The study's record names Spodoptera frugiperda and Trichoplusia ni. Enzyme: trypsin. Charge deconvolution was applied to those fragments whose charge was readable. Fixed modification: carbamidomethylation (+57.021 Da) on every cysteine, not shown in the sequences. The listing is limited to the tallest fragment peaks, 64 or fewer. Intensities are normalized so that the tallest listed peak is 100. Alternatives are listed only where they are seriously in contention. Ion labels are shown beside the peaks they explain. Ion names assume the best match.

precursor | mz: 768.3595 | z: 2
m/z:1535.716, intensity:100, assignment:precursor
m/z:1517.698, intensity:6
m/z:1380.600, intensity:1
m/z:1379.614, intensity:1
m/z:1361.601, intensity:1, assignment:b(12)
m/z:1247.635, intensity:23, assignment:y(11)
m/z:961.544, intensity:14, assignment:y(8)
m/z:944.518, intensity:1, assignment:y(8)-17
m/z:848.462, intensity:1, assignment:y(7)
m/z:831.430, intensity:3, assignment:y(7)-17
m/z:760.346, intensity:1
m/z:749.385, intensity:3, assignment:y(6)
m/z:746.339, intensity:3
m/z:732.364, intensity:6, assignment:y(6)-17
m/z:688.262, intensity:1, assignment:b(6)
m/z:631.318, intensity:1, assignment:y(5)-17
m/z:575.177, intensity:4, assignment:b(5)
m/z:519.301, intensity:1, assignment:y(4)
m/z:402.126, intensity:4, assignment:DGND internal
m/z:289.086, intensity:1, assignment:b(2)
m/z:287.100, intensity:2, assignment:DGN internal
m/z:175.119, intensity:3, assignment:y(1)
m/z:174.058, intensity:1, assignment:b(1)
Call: (+42.01)-MDGNDLVTETSRR [near certain, 99%]
Formula: C60H102N20O25S; Calculated mass: 1534.7046 Da; Matched intensity: 94%; Bonds covered: 7 of 12; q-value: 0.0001; Neutral mass: 1534.704 Da; Order not shown by the fragments: G3-D5, T8-E9, T10-R12